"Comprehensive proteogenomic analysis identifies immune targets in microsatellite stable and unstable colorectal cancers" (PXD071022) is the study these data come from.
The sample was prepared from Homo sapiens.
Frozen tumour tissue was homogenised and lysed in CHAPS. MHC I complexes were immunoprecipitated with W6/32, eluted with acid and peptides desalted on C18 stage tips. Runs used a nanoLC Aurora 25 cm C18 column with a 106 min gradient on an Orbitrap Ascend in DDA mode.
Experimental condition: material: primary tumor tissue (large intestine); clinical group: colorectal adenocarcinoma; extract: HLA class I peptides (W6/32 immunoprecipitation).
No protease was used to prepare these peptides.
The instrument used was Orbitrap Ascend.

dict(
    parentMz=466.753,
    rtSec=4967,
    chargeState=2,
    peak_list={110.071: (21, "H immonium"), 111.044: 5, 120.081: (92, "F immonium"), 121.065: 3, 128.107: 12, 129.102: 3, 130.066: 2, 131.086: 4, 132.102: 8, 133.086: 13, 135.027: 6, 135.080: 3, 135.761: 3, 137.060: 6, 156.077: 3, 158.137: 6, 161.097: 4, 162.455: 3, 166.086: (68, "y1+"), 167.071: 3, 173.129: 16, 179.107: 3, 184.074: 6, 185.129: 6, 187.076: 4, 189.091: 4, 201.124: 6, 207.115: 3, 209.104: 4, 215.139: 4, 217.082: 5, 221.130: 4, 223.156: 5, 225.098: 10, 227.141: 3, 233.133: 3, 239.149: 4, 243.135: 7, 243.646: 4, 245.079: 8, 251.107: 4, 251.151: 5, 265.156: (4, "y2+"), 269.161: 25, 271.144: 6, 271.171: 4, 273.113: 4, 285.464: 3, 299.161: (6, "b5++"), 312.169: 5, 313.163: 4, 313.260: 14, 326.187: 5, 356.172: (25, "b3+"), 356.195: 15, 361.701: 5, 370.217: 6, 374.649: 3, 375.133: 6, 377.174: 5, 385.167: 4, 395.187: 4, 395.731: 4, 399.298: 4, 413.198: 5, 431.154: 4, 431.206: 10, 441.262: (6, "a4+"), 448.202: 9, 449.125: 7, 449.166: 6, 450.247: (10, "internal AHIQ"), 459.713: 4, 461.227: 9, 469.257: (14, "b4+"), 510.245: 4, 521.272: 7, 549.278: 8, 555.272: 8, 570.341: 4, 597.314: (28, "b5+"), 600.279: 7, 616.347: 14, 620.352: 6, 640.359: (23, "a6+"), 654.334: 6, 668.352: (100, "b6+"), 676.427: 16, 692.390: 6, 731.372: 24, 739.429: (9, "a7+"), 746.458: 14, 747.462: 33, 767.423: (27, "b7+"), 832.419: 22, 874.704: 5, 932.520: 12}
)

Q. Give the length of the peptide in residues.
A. A total of 8 residues.

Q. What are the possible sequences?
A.
1) FAHIQAVF (fairly high, 95%)

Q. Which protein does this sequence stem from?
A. Trafficking protein particle complex subunit 12 (TRAPPC12, Q8WVT3), residues 280 to 287.